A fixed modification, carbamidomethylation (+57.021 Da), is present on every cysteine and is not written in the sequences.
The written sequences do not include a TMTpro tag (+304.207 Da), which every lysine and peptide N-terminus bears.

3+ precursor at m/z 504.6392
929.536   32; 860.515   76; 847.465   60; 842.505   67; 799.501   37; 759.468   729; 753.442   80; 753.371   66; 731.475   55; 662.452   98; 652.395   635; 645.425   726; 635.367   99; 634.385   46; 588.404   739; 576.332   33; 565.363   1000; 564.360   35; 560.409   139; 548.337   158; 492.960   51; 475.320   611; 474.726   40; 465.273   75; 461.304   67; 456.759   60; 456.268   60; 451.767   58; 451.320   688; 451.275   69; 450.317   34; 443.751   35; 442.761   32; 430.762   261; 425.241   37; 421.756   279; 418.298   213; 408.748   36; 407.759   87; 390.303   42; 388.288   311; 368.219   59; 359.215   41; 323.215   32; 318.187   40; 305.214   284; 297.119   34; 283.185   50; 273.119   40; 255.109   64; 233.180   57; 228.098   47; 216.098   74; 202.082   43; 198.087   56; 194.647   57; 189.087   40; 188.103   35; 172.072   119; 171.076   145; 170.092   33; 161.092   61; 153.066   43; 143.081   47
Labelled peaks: 161.092 internal TS-CO, 171.076 internal TS-H2O, 172.072 internal GN, 188.103 internal NT-CO, 189.087 internal TS, 198.087 internal NT-H2O, 202.082 internal SN, 216.098 internal NT, 255.109 internal GNT-H2O, 273.119 internal GNT, 283.185 y2++, 305.214 tag ion, 318.187 y3-NH3++, 368.219 y4-H2O++, 390.303 a1, 418.298 b1, 425.241 y5-H2O++, 451.320 y1, 475.320 b2, 548.337 y2-NH3, 560.409 a3, 565.363 y2, 588.404 b3, 634.385 y3-H2O, 635.367 y3-NH3, 645.425 b4, 652.395 y3, 731.475 a5, 753.442 y4, 759.468 b5, 842.505 b6-H2O, 860.515 b6, 929.536 b7-H2O
Candidate sequences:
#1 LGLGNTSNK	almost certain, 99%
Mods: only the fixed ones
Explained intensity: 76%
Bonds covered: 8 of 8
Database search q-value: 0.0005
Precursor neutral mass: 1510.896 Da
Order not shown by the fragments: none

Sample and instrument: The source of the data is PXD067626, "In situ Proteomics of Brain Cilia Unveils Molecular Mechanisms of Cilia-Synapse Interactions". In terms of species, the sample is from Mus musculus. Sample details: extract: streptavidin-enriched biotinylated proteins; fraction: fraction 9. Peptides were produced with trypsin as the protease. The fragmentation method was HCD.